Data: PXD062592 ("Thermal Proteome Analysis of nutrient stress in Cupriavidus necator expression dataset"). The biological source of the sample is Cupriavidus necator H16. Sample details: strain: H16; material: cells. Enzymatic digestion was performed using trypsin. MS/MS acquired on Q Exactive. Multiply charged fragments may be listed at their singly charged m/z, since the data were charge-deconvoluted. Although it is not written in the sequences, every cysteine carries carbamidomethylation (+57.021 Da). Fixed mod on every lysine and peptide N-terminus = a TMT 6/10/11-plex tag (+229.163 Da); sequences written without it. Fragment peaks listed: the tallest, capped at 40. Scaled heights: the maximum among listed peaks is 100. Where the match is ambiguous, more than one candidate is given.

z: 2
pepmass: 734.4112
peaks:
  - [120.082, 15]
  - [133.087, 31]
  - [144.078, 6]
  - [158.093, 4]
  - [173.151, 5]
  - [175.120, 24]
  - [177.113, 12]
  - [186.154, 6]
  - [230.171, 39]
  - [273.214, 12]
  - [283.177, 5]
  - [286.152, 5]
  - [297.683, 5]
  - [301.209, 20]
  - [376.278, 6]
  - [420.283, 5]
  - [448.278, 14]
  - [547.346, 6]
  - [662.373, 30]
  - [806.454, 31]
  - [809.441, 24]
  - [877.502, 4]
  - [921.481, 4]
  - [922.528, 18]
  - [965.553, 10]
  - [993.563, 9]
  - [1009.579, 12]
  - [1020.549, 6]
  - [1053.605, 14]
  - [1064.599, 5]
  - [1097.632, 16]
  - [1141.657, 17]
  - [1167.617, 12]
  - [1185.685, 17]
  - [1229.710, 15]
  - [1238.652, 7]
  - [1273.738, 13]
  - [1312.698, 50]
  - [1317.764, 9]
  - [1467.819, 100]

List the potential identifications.
#1 AFVDFLAATQR | 99%

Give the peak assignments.
1467.819: precursor | 230.171: whole tag | 806.454: y7 | 662.373: b4 | 175.120: y1 | 809.441: b5 | 301.209: b1 | 922.528: b6 | 120.082: Imm-F | 448.278: b2 | 273.214: a1 | 1167.617: y10 | 993.563: b7 | 547.346: b3 | 1020.549: y9 | 286.152: y2-NH3 | 420.283: a2 | 1064.599: b8 | 921.481: y8 | 158.093: y1-NH3

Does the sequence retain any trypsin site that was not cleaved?
The peptide contains none.